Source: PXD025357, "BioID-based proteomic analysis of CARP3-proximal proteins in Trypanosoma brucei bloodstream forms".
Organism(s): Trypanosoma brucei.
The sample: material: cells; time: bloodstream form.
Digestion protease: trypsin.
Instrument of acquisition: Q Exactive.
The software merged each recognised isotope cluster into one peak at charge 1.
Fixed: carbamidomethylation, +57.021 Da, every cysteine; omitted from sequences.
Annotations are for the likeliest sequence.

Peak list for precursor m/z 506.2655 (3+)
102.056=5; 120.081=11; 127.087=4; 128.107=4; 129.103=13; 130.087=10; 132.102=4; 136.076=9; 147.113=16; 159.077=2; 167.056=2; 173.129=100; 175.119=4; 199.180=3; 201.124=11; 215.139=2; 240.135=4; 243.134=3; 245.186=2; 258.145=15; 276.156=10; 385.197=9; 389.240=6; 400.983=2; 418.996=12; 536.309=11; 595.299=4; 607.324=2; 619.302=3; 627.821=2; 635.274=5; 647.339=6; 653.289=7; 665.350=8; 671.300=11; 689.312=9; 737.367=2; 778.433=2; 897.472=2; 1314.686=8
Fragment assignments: 102.056 is E immonium, 120.081 is F immonium, 129.103 is y1-H2O, 130.087 is y1-NH3, 147.113 is y1, 173.129 is a2, 201.124 is b2, 215.139 is internal-LT, 243.134 is internal-LE, 258.145 is y2-H2O, 276.156 is y2, 389.240 is y3, 536.309 is y4, 671.300 is y5-H2O, 689.312 is y5, 897.472 is y7-H2O
Proposed sequence: SLTNSVLIEFLEK + an aluminium ion in place of three protons (+23.958 Da) (site open)
ID confidence: fairly confident
Competing matches: -
Organism: Trypanosoma brucei; Precursor neutral mass: 1515.775 Da